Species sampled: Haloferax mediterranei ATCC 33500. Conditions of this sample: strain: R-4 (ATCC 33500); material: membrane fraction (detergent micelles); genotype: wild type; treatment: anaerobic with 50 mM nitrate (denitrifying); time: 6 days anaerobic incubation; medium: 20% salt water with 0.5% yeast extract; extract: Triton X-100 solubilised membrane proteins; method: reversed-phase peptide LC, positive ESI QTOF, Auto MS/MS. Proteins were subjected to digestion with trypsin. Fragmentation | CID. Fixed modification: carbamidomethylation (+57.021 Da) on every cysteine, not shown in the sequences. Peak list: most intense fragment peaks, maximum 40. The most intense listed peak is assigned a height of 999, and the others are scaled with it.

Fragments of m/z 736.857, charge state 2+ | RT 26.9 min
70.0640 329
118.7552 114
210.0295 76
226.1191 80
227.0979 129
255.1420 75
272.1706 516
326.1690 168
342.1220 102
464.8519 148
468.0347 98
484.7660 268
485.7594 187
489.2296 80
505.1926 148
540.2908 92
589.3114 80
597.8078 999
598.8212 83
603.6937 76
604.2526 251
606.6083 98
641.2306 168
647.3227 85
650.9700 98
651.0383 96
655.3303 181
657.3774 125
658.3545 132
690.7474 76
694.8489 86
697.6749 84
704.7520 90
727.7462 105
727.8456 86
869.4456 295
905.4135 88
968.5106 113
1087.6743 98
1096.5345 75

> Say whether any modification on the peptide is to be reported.
Negative.

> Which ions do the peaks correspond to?
immonium P 70.0640
y2-NH3 255.1420
y2 272.1706
internal PEV 326.1690
y8²⁺ 484.7660
b4 505.1926
y10²⁺ 597.8078
b5 604.2526
y11²⁺ 655.3303
y5 657.3774
prec-H2O²⁺ 727.8456
y7 869.4456
y8 968.5106

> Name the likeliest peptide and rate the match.
YDPEVPDKQEPR, probability 0.99